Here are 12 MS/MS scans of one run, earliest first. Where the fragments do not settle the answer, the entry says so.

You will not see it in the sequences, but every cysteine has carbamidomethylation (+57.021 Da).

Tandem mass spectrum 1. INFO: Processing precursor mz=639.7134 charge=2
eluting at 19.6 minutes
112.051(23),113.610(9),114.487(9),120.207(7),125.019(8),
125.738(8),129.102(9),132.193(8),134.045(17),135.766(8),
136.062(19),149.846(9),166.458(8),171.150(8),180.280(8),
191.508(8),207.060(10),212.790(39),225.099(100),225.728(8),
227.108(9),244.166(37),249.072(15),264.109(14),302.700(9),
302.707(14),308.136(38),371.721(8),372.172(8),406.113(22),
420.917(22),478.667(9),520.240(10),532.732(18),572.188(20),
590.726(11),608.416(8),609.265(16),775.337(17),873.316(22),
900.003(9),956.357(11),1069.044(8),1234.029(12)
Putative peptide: SHT[Phospho]PS[Phospho]PTS[Phospho]PK
Reliability: 65%
Interpreted peaks: 225.099 (b2), 308.136 (b3-H3PO4), 244.166 (y2), 406.113 (b3), 873.316 (y7), 572.188 (b5-H3PO4), 775.337 (y7-H3PO4), 609.265 (y5), 956.357 (y8-H3PO4), 590.726 (precursor-H3PO4++), 129.102 (y1-H2O)

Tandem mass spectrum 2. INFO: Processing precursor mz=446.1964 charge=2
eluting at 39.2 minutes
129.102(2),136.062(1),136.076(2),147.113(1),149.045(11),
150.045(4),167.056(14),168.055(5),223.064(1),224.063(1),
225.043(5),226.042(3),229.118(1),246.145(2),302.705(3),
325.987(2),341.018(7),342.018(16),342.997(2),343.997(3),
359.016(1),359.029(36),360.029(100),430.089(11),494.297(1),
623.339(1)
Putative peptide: S[Phospho]TEVFTK
Reliability: 55%
Other possibilities: ST[Phospho]EVFTK, probability 20%
Same sequence; the site is what is uncertain.
Interpreted peaks for the first candidate: 129.102 (y1-H2O), 494.297 (y4), 623.339 (y5), 147.113 (y1)

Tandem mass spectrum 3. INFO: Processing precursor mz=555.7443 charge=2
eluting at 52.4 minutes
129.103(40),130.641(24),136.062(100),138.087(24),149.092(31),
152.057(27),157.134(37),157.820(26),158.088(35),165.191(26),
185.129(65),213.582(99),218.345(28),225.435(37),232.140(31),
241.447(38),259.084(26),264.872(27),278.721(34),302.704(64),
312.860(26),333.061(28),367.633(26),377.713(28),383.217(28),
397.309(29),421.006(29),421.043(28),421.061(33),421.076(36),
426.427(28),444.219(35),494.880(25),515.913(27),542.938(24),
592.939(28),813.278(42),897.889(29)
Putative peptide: LALSDS[Phospho]PDGR
Reliability: 40%
Other possibilities: LALS[Phospho]DSPDGR, probability 30%
Same sequence; the site is what is uncertain.
Interpreted peaks for the first candidate: 185.129 (b2), 813.278 (y7), 157.134 (a2), 444.219 (y4), 232.140 (y2)

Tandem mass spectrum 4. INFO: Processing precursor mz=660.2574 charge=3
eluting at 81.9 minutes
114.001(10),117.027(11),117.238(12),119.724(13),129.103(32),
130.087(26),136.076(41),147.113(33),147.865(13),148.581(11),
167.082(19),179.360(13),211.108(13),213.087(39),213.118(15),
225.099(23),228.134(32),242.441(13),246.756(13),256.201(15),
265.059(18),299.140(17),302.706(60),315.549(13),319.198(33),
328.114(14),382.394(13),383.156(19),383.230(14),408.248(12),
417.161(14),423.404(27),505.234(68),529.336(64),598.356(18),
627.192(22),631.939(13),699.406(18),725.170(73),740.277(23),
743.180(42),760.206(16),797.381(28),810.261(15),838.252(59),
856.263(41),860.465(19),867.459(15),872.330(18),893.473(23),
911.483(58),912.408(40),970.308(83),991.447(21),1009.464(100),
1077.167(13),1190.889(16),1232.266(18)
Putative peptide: SHS[Phospho]S[Phospho]PSLNPDTS[Phospho]PITAK
Reliability: 90%
PTMs: phosphorylation on S3, phosphorylation on S4 and phosphorylation on S12 | Elemental formula: C73H122N21O37P3 | Monoisotopic mass: 1977.7523 Da
Interpreted peaks: 1009.464 (y9), 970.308 (b8), 725.170 (b6-H2O), 505.234 (y9++), 529.336 (y5), 838.252 (b7-H2O), 911.483 (y9-H3PO4), 743.180 (b6), 856.263 (b7), 912.408 (y8), 213.087 (internal PD), 319.198 (y3), 147.113 (y1), 228.134 (internal LN), 129.103 (y1-H2O), 797.381 (y7), 130.087 (y1-NH3), 225.099 (b2), 991.447 (y9-H2O), 598.356 (y6-H3PO4), 699.406 (y7-H3PO4), 265.059 (internal S[Phospho]P), 872.330 (b8-H3PO4), 383.230 (internal PITA)

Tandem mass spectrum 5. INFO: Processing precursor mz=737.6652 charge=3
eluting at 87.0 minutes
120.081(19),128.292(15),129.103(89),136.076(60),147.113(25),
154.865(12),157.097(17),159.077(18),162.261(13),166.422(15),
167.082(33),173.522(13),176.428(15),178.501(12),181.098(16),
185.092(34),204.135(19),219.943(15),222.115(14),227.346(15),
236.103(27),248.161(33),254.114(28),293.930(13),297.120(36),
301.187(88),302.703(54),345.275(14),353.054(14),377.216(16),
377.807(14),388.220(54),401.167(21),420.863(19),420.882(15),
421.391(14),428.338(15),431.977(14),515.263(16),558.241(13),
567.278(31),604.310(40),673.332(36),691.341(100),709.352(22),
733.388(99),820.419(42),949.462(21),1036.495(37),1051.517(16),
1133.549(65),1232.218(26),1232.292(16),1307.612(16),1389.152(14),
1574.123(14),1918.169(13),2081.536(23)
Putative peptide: ASSS[Phospho]PPLSPSSPSESPTFSPGK
Reliability: 50%
Other possibilities: ASSSPPLS[Phospho]PSSPSESPTFSPGK, probability 30%; ASS[Phospho]SPPLSPSSPSESPTFSPGK, probability 15%
Same sequence; the site is what is uncertain.
Interpreted peaks for the first candidate: 733.388 (y7), 129.103 (y1-H2O), 301.187 (y3), 1133.549 (y11), 388.220 (y4), 820.419 (y8), 1036.495 (y10), 567.278 (y11++), 147.113 (y1), 709.352 (b8-H3PO4), 949.462 (y9), 401.167 (internal SPSE), 120.081 (imm(F)), 204.135 (y2), 159.077 (b2), 1307.612 (y13)

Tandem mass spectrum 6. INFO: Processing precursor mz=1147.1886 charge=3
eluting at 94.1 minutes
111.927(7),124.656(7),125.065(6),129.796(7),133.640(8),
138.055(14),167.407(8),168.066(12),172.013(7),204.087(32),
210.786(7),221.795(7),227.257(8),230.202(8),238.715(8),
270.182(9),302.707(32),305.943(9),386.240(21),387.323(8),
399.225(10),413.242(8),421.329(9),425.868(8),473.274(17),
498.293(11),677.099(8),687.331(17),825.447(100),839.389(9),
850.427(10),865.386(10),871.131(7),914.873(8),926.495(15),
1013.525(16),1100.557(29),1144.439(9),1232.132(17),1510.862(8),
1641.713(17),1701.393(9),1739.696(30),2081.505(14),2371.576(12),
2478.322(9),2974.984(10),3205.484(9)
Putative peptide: VGIVEPSS[Phospho]ATSGDSDDAAPSGSGTLSSTPPSASPAAK with an M+1 precursor
Reliability: 20%
Other possibilities: VGIVEPS[Phospho]SATSGDSDDAAPSGSGTLSSTPPSASPAAK with an M+1 precursor, probability 20%; VGIVEPSSATS[Phospho]GDSDDAAPSGSGTLSSTPPSASPAAK with an M+1 precursor, probability 20%; VGIVEPSSATSGDS[Phospho]DDAAPSGSGTLSSTPPSASPAAK with an M+1 precursor, probability 15%
Same sequence; the site is what is uncertain.
Interpreted peaks for the first candidate: 825.447 (y9), 1739.696 (b18), 1100.557 (y12), 386.240 (y4), 473.274 (y5), 1013.525 (y11), 926.495 (y10), 498.293 (b5), 850.427 (y19++), 399.225 (internal GIVE), 270.182 (b3)

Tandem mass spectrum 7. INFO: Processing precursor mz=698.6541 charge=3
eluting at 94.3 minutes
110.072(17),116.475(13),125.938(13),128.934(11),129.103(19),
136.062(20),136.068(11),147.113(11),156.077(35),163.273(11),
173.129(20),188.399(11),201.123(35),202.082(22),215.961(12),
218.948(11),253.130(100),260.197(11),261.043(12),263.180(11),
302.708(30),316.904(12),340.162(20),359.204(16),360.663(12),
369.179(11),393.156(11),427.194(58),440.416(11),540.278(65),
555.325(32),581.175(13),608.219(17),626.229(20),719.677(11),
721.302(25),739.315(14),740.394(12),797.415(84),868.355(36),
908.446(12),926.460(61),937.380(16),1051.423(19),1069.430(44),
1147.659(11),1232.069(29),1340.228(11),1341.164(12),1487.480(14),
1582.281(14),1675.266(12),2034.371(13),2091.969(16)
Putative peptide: RSS[Phospho]AGSLESNVEGSIISSPH
Reliability: 50%
Other possibilities: RS[Phospho]SAGSLESNVEGSIISSPH, probability 45%
Same sequence; the site is what is uncertain.
Interpreted peaks for the first candidate: 253.130 (y2), 797.415 (y8), 540.278 (y5), 926.460 (y9), 427.194 (y4), 1069.430 (b10), 868.355 (b8), 156.077 (y1), 201.123 (internal SL), 721.302 (b14++), 202.082 (internal SN), 340.162 (y3), 626.229 (b6), 173.129 (internal SL-CO), 1051.423 (b10-H2O), 608.219 (b6-H2O), 110.072 (imm(H)), 937.380 (b9-H2O), 739.315 (b7), 740.394 (y7), 908.446 (y9-H2O)

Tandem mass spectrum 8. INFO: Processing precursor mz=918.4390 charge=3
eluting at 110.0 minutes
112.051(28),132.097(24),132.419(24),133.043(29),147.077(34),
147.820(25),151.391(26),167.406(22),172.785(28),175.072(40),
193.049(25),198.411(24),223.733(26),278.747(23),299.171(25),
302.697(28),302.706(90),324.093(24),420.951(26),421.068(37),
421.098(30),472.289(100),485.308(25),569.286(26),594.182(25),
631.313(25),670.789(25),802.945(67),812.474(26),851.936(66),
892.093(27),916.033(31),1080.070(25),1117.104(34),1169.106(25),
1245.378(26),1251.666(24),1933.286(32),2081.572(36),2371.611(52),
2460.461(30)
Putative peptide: SSSCGDTELLGQATLPVGS[Phospho]PSRPLSR with an M+1 precursor
Reliability: 80%
Other possibilities: SSSCGDTELLGQAT[Phospho]LPVGSPSRPLSR with an M+1 precursor, probability 5%
Same sequence; the site is what is uncertain.
Interpreted peaks for the first candidate: 472.289 (y4), 802.945 (y16-H3PO4++), 851.936 (y16++), 175.072 (b2), 147.077 (a2), 1117.104 (y22-H3PO4++), 916.033 (y18-H3PO4++), 133.043 (imm(C(cam))), 812.474 (y7), 594.182 (b6), 1080.070 (y20++), 299.171 (internal LGQ)

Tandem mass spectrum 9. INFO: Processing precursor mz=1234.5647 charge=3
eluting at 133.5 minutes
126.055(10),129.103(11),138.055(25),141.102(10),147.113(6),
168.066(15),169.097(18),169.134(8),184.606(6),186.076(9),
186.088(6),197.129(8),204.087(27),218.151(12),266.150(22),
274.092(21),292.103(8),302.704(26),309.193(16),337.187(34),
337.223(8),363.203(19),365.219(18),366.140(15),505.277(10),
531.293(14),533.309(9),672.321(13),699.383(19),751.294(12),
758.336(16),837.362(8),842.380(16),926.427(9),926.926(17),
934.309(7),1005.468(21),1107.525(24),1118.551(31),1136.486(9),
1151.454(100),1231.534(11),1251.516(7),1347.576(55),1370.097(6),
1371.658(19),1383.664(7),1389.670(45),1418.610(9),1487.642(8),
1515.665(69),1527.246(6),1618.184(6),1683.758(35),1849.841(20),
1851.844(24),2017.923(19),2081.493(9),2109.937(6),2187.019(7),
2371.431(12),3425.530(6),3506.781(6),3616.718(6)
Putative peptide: KAEDLDFWLS[Phospho]TTPPPAPAPAPAPVPSTDECEDAK with an M+1 precursor
Reliability: 45%
Other possibilities: KAEDLDFWLSTT[Phospho]PPPAPAPAPAPVPSTDECEDAK with an M+1 precursor, probability 30%; KAEDLDFWLST[Phospho]TPPPAPAPAPAPVPSTDECEDAK with an M+1 precursor, probability 15%
Same sequence; the site is what is uncertain.
Interpreted peaks for the first candidate: 1151.454 (y10), 1515.665 (y14), 1347.576 (y12), 1389.670 (b12-H3PO4), 1683.758 (y16), 337.187 (internal PAPA), 1118.551 (b9), 1851.844 (y18), 1107.525 (y22++), 266.150 (internal PPA), 1005.468 (b8), 1849.841 (b16), 363.203 (internal PPPA), 2017.923 (b18), 169.097 (internal PA), 365.219 (internal PAPV), 926.926 (y18++ 13C), 842.380 (y16++), 758.336 (y14++), 531.293 (internal PPPAPA), 672.321 (b6), 218.151 (y2), 751.294 (y6), 129.103 (y1-H2O), 505.277 (internal PAPAPA), 141.102 (internal PA-CO), 1418.610 (y13), 533.309 (internal PAPAPV), 926.427 (y18++), 1487.642 (b12), 169.134 (internal PV-CO), 197.129 (internal PV), 147.113 (y1)

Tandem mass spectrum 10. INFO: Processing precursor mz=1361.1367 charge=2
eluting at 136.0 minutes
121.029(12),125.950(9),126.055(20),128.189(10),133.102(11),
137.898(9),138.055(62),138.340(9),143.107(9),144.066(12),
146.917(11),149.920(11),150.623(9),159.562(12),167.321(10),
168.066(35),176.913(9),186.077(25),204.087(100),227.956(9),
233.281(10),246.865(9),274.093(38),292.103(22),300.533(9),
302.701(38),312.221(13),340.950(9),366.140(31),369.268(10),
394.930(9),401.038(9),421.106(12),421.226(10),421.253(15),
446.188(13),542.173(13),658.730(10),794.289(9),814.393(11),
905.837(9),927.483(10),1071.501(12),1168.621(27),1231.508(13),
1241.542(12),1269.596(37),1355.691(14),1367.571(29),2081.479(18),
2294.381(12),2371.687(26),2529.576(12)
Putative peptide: VELSEQQLQLWPSDVDKLS[Phospho]PTDN
Reliability: 60%
Interpreted peaks: 1269.596 (y12-H3PO4), 1367.571 (y12), 1168.621 (b10), 446.188 (y4), 814.393 (b7), 927.483 (b8)

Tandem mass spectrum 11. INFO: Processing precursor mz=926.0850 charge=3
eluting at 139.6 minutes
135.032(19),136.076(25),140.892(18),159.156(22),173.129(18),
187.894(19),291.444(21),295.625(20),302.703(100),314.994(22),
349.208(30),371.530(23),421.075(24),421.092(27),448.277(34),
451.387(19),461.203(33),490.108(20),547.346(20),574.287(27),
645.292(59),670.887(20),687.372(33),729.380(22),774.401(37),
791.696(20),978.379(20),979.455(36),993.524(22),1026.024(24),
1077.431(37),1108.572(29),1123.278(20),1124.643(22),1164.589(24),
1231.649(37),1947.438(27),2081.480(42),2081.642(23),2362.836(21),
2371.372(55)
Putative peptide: ASS[Phospho]PVEELLTMEDEGNSDMLVVTTK with an M+1 precursor
Reliability: 40%
Other possibilities: AS[Phospho]SPVEELLTMEDEGNSDMLVVTTK with an M+1 precursor, probability 10%; ASSPVEELLT[Phospho]MEDEGNSDMLVVTTK with an M+1 precursor, probability 5%
Same sequence; the site is what is uncertain.
Interpreted peaks for the first candidate: 448.277 (y4), 349.208 (y3), 574.287 (y11-NH3++), 1164.589 (y11), 993.524 (y9), 547.346 (y5)

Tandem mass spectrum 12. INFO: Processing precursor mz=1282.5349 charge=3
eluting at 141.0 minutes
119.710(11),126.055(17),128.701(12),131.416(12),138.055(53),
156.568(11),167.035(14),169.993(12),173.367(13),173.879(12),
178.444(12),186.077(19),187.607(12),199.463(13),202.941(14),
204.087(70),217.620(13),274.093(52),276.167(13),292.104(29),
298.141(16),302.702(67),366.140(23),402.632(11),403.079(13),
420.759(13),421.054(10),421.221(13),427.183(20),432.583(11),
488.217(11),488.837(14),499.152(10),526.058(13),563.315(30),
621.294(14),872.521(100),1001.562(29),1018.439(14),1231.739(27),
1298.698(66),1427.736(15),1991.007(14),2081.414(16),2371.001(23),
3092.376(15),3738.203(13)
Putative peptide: LIS[Phospho]DFEDTDGEGGAYT[Phospho]DNELDEPAEEPLVSSITR with an M+1 precursor
Reliability: 25%
Other possibilities: LIS[Phospho]DFEDTDGEGGAY[Phospho]TDNELDEPAEEPLVSSITR with an M+1 precursor, probability 15%; LISDFEDT[Phospho]DGEGGAYT[Phospho]DNELDEPAEEPLVSSITR with an M+1 precursor, probability 5%
Same sequence; the site is what is uncertain.
Interpreted peaks for the first candidate: 872.521 (y8), 1298.698 (y12), 563.315 (y5), 1001.562 (y9), 427.183 (internal EPAE), 298.141 (internal EPA), 1427.736 (y13), 1018.439 (b9-H3PO4), 276.167 (y2)

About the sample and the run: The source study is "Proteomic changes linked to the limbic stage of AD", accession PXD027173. The origin of the sample is Homo sapiens. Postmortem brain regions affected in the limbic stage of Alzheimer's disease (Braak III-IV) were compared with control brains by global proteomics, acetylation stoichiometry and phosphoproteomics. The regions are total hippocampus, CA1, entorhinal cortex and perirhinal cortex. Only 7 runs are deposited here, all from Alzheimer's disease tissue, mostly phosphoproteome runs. The sample: material: brain tissue, CA1 field of hippocampus; clinical group: Alzheimer's disease (Braak stage III-IV); extract: Fe(III)-IMAC phosphopeptide enrichment. Digested with trypsin. Instrument used: Q Exactive HF. Fragmentation used: HCD.